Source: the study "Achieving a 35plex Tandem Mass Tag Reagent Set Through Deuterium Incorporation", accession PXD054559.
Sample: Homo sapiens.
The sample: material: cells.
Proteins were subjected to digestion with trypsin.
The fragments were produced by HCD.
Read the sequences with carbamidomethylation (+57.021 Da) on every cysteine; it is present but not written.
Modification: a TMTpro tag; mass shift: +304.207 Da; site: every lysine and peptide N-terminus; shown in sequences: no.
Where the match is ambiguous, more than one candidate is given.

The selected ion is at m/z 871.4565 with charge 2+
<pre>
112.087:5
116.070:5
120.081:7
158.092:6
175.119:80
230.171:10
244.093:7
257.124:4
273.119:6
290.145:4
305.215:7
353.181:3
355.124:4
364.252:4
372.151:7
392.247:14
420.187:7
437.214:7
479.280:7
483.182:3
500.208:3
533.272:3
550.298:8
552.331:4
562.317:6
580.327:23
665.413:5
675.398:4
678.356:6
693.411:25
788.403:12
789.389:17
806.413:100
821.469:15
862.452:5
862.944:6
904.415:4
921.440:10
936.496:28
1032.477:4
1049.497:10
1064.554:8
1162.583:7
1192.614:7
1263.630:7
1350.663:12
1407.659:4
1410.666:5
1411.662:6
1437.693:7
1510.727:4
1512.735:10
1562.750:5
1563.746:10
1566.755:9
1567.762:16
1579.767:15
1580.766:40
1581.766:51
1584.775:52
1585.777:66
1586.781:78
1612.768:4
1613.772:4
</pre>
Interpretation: SSTIQDQQLFDR
ID confidence: 0.99
Modified residues: only the fixed ones
Elemental formula: C68[13C]7H121N19[15N]2O26
Share of listed intensity explained: 55%
Bonds covered: 11 of 11
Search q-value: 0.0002
Protein: Actin-binding protein WASF1 (WASF1, Q92558)
Ions assigned: 175.12 [y1 +R], 290.15 [y2 +D], 437.21 [y3 +F], 550.30 [y4 +L], 678.36 [y5 +Q], 806.41 [y6 +Q], 921.44 [y7 +D], 1049.50 [y8 +Q], 1162.58 [y9 +I], 1263.63 [y10 +T], 1350.66 [y11 +S], 392.25 [b1 +S], 479.28 [b2 +S], 580.33 [b3 +T], 693.41 [b4 +I], 821.47 [b5 +Q], 936.50 [b6 +D], 1064.55 [b7 +Q], 1192.61 [b8 +Q], 158.09 [y1-NH3], 273.12 [y2-NH3], 420.19 [y3-NH3], 533.27 [y4-NH3], 788.40 [y6-H2O], 789.39 [y6-NH3], 904.42 [y7-NH3], 1032.48 [y8-NH3], 562.32 [b3-H2O], 675.40 [b4-H2O], 364.25 [a1], 552.33 [a3], 665.41 [a4], 862.45 [parent-H2O 2+], 862.94 [parent-NH3 2+], 244.09 [int(QD)], 257.12 [int(QQ)], 372.15 [int(QDQ)], 500.21 [int(QDQQ)], 112.09 [imm. R-NH3], 120.08 [imm. F], 305.22 [intact tag]